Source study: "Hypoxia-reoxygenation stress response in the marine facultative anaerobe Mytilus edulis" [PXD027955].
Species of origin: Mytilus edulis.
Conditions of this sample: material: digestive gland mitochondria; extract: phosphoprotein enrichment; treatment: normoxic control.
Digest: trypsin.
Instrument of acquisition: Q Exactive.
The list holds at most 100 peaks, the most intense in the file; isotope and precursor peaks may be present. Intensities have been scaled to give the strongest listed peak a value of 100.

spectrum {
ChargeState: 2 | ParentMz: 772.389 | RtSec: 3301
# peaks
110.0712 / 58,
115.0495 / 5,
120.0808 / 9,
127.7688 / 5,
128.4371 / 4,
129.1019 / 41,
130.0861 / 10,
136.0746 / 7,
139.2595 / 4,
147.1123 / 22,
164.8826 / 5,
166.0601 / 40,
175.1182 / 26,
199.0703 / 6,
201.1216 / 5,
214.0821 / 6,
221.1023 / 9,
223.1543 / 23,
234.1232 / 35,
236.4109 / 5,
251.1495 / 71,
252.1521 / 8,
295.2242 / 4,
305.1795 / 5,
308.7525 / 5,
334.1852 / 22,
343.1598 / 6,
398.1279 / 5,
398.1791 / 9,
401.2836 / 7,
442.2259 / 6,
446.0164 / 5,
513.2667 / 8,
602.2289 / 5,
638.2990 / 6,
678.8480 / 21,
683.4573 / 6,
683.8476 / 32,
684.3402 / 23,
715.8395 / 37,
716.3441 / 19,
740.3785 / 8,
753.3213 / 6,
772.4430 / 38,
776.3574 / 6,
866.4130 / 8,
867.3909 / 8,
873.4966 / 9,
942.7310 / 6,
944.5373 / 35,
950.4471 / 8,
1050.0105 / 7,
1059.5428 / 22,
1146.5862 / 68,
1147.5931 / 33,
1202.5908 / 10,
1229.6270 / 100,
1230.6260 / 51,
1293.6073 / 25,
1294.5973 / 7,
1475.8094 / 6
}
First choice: IHM[+15.9949]SDAC[+57.0215]AQILIR (0.99)
Modifications: oxidation on M3 and carbamidomethylation on C7; Explained intensity: 60%; Bonds covered: 8 of 12; From protein: Guanylate cyclase (MEDL_20073, A0A8S3RGD5); Protein's organism: Mytilus edulis; Neutral mass: 1542.763 Da; Order not fixed by the main ion series: C7-I10
Ions assigned:
1229.6270	y11-CH4SO
251.1495	b2
1146.5862	y10
110.0712	imm. H
1230.6260	y11-CH4SO 13C
715.8395	y12(2+)
944.5373	y8
1147.5931	y10 13C
683.8476	y12-CH4SO(2+)
175.1182	y1
1293.6073	y11
223.1543	a2
334.1852	b3-CH4SO
1059.5428	y9
716.3441	y12(2+) 13C
398.1791	b3
873.4966	y7
252.1521	b2 13C
401.2836	y3
638.2990	y11-H2O(2+)